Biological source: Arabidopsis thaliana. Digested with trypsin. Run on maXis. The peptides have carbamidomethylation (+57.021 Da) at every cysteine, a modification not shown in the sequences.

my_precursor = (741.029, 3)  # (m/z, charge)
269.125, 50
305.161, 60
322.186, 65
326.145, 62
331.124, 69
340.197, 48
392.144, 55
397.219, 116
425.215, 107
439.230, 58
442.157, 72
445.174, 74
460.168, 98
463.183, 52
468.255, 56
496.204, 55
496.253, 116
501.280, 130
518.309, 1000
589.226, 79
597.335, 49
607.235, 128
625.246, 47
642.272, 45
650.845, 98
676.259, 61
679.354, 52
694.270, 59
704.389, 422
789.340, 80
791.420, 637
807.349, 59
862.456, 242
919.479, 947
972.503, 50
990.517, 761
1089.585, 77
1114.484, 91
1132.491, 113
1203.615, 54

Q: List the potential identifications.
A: GSADEFSIGGPGGVAGASWPVFR (very strong, 99%)

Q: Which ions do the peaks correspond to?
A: 269.13 -> internal GGPG; 305.16 -> y2-NH3; 322.19 -> y2; 331.12 -> b4; 392.14 -> internal DEF; 439.23 -> internal PGGVAG; 442.16 -> b5-H2O; 460.17 -> b5; 463.18 -> internal ADEF; 501.28 -> y4-NH3; 518.31 -> y4; 589.23 -> b6-H2O; 607.24 -> b6; 650.85 -> y13^2; 676.26 -> b7-H2O; 679.35 -> y14^2; 694.27 -> b7; 704.39 -> y5; 789.34 -> b8-H2O; 791.42 -> y6; 807.35 -> b8; 862.46 -> y7; 919.48 -> y8; 972.50 -> y9-H2O; 990.52 -> y9; 1089.59 -> y10; 1114.48 -> b13-H2O; 1132.49 -> b13

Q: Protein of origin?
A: Eukaryotic translation initiation factor 3 subunit B (TIF3B1, Q9C5Z1), residues 299 to 321; it is shared, with other genes numbering 4.